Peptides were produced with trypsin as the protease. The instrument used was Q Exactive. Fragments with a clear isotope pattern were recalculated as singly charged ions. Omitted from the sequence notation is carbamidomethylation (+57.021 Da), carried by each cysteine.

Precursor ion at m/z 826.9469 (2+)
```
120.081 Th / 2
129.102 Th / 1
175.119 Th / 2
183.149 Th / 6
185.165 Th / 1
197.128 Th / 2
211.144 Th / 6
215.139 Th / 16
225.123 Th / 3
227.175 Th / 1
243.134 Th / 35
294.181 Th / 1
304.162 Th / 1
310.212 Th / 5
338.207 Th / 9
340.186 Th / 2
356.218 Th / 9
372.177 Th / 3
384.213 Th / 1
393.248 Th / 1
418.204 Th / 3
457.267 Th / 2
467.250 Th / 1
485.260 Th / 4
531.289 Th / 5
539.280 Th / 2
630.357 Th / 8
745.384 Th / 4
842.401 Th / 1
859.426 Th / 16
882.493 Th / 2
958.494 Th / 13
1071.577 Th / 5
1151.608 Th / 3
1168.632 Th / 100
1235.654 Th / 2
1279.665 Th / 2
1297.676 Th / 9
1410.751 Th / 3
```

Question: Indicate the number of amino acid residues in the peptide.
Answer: The peptide is 14 residues long.

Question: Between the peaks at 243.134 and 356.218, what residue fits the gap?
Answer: Gap: 113.084 | Match: leucine or isoleucine (L/I) | Residue mass: 113.084

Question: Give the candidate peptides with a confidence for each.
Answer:
  ELLEPLVNDVLNER: very high

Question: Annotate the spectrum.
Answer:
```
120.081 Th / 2 [?]
129.102 Th / 1 [?]
175.119 Th / 2 [y1+]
183.149 Th / 6 [internal PL-CO]
185.165 Th / 1 [?]
197.128 Th / 2 [?]
211.144 Th / 6 [internal PL]
215.139 Th / 16 [a2+]
225.123 Th / 3 [b2-H2O+]
227.175 Th / 1 [internal LL]
243.134 Th / 35 [b2+]
294.181 Th / 1 [?]
304.162 Th / 1 [y2+]
310.212 Th / 5 [internal PLV]
338.207 Th / 9 [b3-H2O+]
340.186 Th / 2 [internal LEP]
356.218 Th / 9 [b3+]
372.177 Th / 3 [?]
384.213 Th / 1 [?]
393.248 Th / 1 [?]
418.204 Th / 3 [y3+]
457.267 Th / 2 [a4+]
467.250 Th / 1 [b4-H2O+]
485.260 Th / 4 [b4+]
531.289 Th / 5 [y4+]
539.280 Th / 2 [internal PLVND]
630.357 Th / 8 [y5+]
745.384 Th / 4 [y6+]
842.401 Th / 1 [y7-NH3+]
859.426 Th / 16 [y7+]
882.493 Th / 2 [?]
958.494 Th / 13 [y8+]
1071.577 Th / 5 [y9+]
1151.608 Th / 3 [y10-NH3+]
1168.632 Th / 100 [y10+]
1235.654 Th / 2 [?]
1279.665 Th / 2 [y11-H2O+]
1297.676 Th / 9 [y11+]
1410.751 Th / 3 [y12+]
```

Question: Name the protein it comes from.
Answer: Ras-GAP domain-containing protein (NEMVEDRAFT_v1g218988, A7SXE3), residues 158 to 171.